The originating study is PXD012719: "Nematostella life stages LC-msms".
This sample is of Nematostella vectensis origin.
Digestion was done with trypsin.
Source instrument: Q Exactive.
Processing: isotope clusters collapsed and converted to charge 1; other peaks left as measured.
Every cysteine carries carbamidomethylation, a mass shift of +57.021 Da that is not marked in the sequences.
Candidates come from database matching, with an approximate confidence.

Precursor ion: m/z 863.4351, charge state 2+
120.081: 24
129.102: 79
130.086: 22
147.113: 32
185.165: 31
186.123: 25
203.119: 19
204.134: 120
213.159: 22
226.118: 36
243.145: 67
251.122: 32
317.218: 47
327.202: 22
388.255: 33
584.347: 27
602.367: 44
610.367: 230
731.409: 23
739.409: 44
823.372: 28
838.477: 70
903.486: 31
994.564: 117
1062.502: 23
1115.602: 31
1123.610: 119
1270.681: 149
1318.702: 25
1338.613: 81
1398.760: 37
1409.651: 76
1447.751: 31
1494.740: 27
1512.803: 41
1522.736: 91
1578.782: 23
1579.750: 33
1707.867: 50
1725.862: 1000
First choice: FMESTARPAAFEALGK - 99%
Mods: none
Monoisotopic mass: 1724.8556 Da
Mass error: +0.0 ppm
Share of listed intensity explained: 61%
Backbone bonds with an ion: 9 of 15
From protein: Uncharacterized protein (NEMVEDRAFT_v1g233881, A7RFJ9)
Position in protein: 694-709
Protein's organism: Nematostella vectensis
Order not shown by the fragments: S4-R7, P8-A10, F11-E12
Explained peaks:
- 147.113: y1
- 204.134: y2
- 317.218: y3
- 388.255: y4
- 903.486: y9
- 1318.702: y13
- 1447.751: y14
- 1578.782: y15
- 823.372: b7
- 1062.502: b10
- 1338.613: b12
- 1409.651: b13
- 1522.736: b14
- 1579.750: b15
- 129.102: y1-H2O
- 130.086: y1-NH3
- 186.123: y2-H2O
- 251.122: a2
- 1494.740: a14
- 1725.862: parent
- 120.081: imm. F